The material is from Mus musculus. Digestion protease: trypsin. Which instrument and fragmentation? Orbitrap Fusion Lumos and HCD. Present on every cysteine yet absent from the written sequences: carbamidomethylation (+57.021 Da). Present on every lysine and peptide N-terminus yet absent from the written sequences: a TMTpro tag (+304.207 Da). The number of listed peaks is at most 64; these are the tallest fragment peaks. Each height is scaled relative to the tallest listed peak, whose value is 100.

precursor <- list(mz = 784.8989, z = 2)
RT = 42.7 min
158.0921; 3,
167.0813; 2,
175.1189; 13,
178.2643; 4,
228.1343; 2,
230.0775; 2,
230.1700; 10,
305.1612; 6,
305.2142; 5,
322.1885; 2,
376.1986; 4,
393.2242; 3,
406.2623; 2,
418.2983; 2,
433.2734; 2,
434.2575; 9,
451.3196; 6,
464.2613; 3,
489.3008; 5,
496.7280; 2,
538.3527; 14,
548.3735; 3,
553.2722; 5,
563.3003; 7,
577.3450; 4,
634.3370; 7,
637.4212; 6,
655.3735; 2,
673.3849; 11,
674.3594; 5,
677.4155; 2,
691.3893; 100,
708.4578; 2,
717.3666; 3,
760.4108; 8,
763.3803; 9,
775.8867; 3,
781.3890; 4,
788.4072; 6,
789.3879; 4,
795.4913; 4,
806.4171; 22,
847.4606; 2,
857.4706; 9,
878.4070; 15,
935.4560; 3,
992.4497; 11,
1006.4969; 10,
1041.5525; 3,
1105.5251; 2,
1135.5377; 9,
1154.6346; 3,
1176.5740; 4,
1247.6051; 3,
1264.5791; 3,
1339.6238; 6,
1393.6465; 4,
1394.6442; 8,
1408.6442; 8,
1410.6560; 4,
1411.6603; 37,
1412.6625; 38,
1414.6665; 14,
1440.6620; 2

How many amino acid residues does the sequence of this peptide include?
Residue count: 11.

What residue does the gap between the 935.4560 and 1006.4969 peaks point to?
They sit 71.0409 apart, and that matches alanine (A) (residue mass 71.0371).

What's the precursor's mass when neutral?
With 1.00728 as the proton mass, (m/z − 1.00728) × 2 = 1567.783 Da.

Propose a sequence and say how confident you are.
EEAEN(deam)NLAAFR
How sure: 0.99

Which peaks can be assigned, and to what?
y1-NH3 158.0921 | y1 175.1189 | internal-NL 228.1343 | internal-N(deam)N 230.0775 | y2-NH3 305.1612 | whole tag 305.2142 | y2 322.1885 | y3-NH3 376.1986 | y3 393.2242 | a1 406.2623 | b1 434.2575 | y4 464.2613 | b2 563.3003 | y5 577.3450 | b3 634.3370 | y6-NH3 674.3594 | y6 691.3893 | b4 763.3803 | prec-H2O++ 775.8867 | y7-NH3 789.3879 | y7 806.4171 | b5 878.4070 | y8 935.4560 | b6 992.4497 | y9 1006.4969 | b7 1105.5251 | y10 1135.5377 | b8 1176.5740 | b9 1247.6051

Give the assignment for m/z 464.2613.
m/z 464.2613 is y4: the last 4 residues (AAFR), charge 1+.

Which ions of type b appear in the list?
b1, b2, b3, b4, b5, b6, b7, b8 and b9.

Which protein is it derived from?
Desmin (Des, P31001), residues 201 to 211.

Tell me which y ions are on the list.
y1, y2, y3, y4, y5, y6, y7, y8, y9 and y10.